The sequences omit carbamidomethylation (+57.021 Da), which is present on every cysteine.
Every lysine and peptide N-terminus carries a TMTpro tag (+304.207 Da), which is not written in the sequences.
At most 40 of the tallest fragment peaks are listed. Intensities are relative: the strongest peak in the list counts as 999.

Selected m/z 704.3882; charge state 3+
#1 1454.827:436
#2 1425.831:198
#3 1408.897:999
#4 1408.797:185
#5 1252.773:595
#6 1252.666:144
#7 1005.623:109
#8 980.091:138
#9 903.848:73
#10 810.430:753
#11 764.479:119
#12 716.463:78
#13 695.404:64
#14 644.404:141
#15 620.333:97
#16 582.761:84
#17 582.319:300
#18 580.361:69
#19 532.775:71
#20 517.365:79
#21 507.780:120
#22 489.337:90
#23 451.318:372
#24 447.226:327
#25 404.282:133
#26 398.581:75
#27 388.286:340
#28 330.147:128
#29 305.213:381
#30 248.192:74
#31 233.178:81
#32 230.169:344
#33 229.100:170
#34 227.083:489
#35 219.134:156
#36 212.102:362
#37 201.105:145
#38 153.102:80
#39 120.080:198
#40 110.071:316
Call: YNLDPNKPNPMTV
Match probability: 0.90
Close rivals: none
Modifications: only the fixed ones
Calculated monoisotopic mass: 2110.1378 Da
Error: +2.3 ppm
Matched intensity: 22%
Backbone bonds with an ion: 5 of 12
Fragment matches:
#1 1454.827:436 <unassigned>
#2 1425.831:198 <unassigned>
#3 1408.897:999 <unassigned>
#4 1408.797:185 <unassigned>
#5 1252.773:595 <unassigned>
#6 1252.666:144 <unassigned>
#7 1005.623:109 <unassigned>
#8 980.091:138 <unassigned>
#9 903.848:73 <unassigned>
#10 810.430:753 <b4>
#11 764.479:119 <unassigned>
#12 716.463:78 <unassigned>
#13 695.404:64 <b3>
#14 644.404:141 <unassigned>
#15 620.333:97 <unassigned>
#16 582.761:84 <unassigned>
#17 582.319:300 <b2>
#18 580.361:69 <unassigned>
#19 532.775:71 <unassigned>
#20 517.365:79 <unassigned>
#21 507.780:120 <unassigned>
#22 489.337:90 <unassigned>
#23 451.318:372 <unassigned>
#24 447.226:327 <y4>
#25 404.282:133 <unassigned>
#26 398.581:75 <unassigned>
#27 388.286:340 <unassigned>
#28 330.147:128 <unassigned>
#29 305.213:381 <whole tag>
#30 248.192:74 <unassigned>
#31 233.178:81 <unassigned>
#32 230.169:344 <unassigned>
#33 229.100:170 <unassigned>
#34 227.083:489 <unassigned>
#35 219.134:156 <y2>
#36 212.102:362 <unassigned>
#37 201.105:145 <unassigned>
#38 153.102:80 <unassigned>
#39 120.080:198 <unassigned>
#40 110.071:316 <unassigned>

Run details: Digestion protease: trypsin. The instrument used was Orbitrap Exploris 480. Processing: isotope clusters collapsed and converted to charge 1; other peaks left as measured.